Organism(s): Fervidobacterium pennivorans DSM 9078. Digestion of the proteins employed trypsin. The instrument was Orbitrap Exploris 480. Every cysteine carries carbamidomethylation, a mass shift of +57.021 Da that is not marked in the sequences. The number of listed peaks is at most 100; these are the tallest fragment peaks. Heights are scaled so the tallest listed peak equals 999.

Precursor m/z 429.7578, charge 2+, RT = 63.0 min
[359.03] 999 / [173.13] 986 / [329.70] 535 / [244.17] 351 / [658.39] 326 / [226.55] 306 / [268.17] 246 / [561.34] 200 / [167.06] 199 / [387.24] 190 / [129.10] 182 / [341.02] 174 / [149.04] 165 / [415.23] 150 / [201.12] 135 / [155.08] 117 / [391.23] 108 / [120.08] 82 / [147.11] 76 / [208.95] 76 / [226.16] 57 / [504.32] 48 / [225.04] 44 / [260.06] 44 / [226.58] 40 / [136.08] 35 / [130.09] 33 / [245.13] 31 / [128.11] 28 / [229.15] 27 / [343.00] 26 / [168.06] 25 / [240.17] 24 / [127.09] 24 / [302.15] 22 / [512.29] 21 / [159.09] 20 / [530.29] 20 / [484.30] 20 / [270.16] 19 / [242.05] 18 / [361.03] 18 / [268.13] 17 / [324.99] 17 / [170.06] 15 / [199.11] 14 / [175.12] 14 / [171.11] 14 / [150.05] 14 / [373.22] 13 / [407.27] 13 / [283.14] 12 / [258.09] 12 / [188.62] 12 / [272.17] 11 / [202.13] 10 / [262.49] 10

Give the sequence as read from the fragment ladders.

The precursor ion (m/z 429.7578, charge 2+) has a neutral mass of 857.501 Da.

Series: y; read from: C-terminus; start: water plus a proton (19.018):
y1 147.11: +128.09 = K
y2 244.17: +97.06 = P
y3 391.23: +147.06 = F
y4 504.32: +113.09 = L/I
y5 561.34: +57.02 = G
y6 658.39: +97.05 = P
Whole peptide (MH+) minus the last y ion: 200.12 = a gap that fits L/I + S, or T + V (order open)

Together the steps give {200.12}PGLFPK, with each open stretch written as its mass. Mass does not tell L from I, so L stands for either.

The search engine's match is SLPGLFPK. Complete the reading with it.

SL weighs 200.116, for the gap of 200.12.
Peptide mass: 857.501 Da (calculated).

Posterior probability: 99%
Ion assignments: 173.13 -> a2, 329.70 -> y6^2+, 244.17 -> y2, 658.39 -> y6, 268.17 -> int(LPG), 561.34 -> y5, 129.10 -> y1-H2O, 415.23 -> int(PGLF), 201.12 -> b2, 155.08 -> int(PG), 391.23 -> y3, 120.08 -> F immonium, 147.11 -> y1, 226.16 -> y2-H2O, 504.32 -> y4, 130.09 -> y1-NH3, 245.13 -> int(FP), 127.09 -> int(PG-CO), 512.29 -> int(PGLFP), 171.11 -> int(GL), 373.22 -> y3-H2O